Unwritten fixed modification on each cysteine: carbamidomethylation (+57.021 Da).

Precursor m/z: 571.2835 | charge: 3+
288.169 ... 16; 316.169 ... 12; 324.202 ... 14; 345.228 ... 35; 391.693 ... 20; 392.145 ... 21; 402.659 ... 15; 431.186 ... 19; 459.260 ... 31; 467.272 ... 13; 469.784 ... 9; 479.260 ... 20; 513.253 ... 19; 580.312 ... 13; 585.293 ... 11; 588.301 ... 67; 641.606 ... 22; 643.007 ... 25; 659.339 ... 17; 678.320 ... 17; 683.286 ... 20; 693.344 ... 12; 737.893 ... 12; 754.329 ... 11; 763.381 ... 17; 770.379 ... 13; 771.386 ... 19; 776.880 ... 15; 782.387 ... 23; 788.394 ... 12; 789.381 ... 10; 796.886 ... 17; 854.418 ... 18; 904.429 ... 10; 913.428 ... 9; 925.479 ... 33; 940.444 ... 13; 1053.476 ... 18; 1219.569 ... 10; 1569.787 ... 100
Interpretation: AAITHPAFDEAENAVR [good, 90%]
Calculated monoisotopic mass: 1710.8325 Da; Explained intensity: 41%; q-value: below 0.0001; Source protein: succinate dehydrogenase (Fjoh_3325, A5FEM1); Residues: 468-483; Taxon: Flavobacterium johnsoniae; Order not shown by the fragments: I3-T4, H5-D9, A14-R16
Assigned peaks:
* 345.228 = y3
* 392.145 = internal FDE
* 459.260 = y4
* 588.301 = y5
* 659.339 = y6
* 678.320 = y12++
* 770.379 = y7-H2O
* 776.880 = y14-NH3++
* 788.394 = y7
* 1569.787 = y14

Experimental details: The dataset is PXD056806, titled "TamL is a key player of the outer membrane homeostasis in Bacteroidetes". The sample was sourced from Flavobacterium johnsoniae. Sample conditions: medium: CYE medium. Peptides were generated by digestion with trypsin. The mass spectrometer used for acquisition was timsTOF Pro.